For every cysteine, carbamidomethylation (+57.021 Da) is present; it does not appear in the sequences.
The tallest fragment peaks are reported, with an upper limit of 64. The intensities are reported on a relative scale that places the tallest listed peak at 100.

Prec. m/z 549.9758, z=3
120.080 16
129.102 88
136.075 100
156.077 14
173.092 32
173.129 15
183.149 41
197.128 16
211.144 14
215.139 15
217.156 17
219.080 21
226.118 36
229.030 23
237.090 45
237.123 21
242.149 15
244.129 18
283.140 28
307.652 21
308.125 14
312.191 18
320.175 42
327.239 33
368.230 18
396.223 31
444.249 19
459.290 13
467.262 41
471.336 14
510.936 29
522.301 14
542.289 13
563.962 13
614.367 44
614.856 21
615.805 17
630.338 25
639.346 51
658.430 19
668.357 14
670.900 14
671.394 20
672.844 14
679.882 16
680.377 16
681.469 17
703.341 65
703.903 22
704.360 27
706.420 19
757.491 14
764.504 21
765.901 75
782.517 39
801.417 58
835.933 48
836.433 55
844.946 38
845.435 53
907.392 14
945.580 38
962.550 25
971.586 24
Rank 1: KKLTPITYPQGLAM(+15.99)A
Conf.: 99%
Calculated mass: 1646.9066 Da; Precursor neutral mass: 1646.906 Da; Order taken from the database: L3-T4, P5-I6, P9-G11, M14-A15
What each peak is: 129.102 = b2^2+, 136.075 = imm. Y, 173.092 = y2-64, 219.080 = y2-18, 237.090 = y2, 242.149 = int. GLA, 244.129 = y3-64, 283.140 = int. PQG, 308.125 = y3, 312.191 = int. LTP, 396.223 = int. PQGL, 467.262 = int. PQGLA, 471.336 = b4, 614.367 = b11^2+, 639.346 = y7-64, 670.900 = b12^2+, 681.469 = b6, 703.341 = y7, 706.420 = b13^2+, 764.504 = b7-18, 782.517 = b7, 945.580 = b8

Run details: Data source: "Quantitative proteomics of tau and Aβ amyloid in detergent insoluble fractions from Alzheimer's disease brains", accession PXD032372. Derived from Homo sapiens. Recorded for this sample: material: frontal cortex; clinical group: Alzheimer's disease. Protein cleavage by Lys-N. The peptide ions were fragmented by HCD; the mass spectrometer was Orbitrap Eclipse.